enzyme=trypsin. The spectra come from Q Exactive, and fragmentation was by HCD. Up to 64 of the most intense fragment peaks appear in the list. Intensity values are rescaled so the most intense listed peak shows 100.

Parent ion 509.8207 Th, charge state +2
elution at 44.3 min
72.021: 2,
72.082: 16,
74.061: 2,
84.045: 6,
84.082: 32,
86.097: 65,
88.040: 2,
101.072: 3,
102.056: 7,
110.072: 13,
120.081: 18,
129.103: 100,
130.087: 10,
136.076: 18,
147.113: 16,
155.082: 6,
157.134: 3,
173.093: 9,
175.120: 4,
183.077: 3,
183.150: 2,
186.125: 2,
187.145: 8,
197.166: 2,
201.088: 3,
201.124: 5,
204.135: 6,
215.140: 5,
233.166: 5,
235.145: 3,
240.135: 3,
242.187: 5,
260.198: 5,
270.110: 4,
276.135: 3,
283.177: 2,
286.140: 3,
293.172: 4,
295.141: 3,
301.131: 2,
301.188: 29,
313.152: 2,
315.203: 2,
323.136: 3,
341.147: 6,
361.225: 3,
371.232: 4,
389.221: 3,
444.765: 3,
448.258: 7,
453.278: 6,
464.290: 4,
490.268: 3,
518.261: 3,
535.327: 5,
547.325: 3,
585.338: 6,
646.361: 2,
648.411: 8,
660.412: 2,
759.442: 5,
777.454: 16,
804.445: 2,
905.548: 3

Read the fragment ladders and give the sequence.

With m/z 509.8207 and charge 2+, the precursor has a neutral mass of 1017.627 Da.

With water plus a proton (19.018) as the starting point, the y ladder from the C-terminus reads:
y1 147.113: +128.095 = K
y2 260.198: +113.085 = L/I
y4 464.290: +204.092 = a gap that could be F + G
y5 535.327: +71.037 = A
y6 648.411: +113.084 = L/I
y7 777.454: +129.043 = E
y8 905.548: +128.094 = K
Beyond the last y ion, up to the whole peptide (MH+): 113.09 = L/I

b series from the N-terminal end, starting value H+ (1.007):
b2 242.187: +241.180 = a gap that could be K + L/I
b3 371.232: +129.045 = E
b(n) 759.442: +388.210 = a gap that this step does not resolve
Interval from the last b ion to the full peptide (MH+ less H2O): 241.18 = a gap that could be K + L/I

Result: LKELA<gap 204.092>LK, incomplete where a mass is shown. Leu and Ile weigh the same, so both are written L.

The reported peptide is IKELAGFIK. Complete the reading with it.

GF accounts for the 204.092 gap (calc. 204.090).
Calculated mass 1017.622 Da; observed 1017.627 Da.

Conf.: confident
Fragment matches:
147.113,y1
260.198,y2
464.290,y4
535.327,y5
648.411,y6
777.454,y7
905.548,y8
453.278,y8^2
242.187,b2
371.232,b3
759.442,b7
129.103,y1-H2O
130.087,y1-NH3
444.765,y8-NH3^2
276.135,AGF internal
389.221,LAGF internal
84.045,immonium E-H2O
84.082,immonium K-NH3
86.097,immonium L/I
102.056,immonium E
120.081,immonium F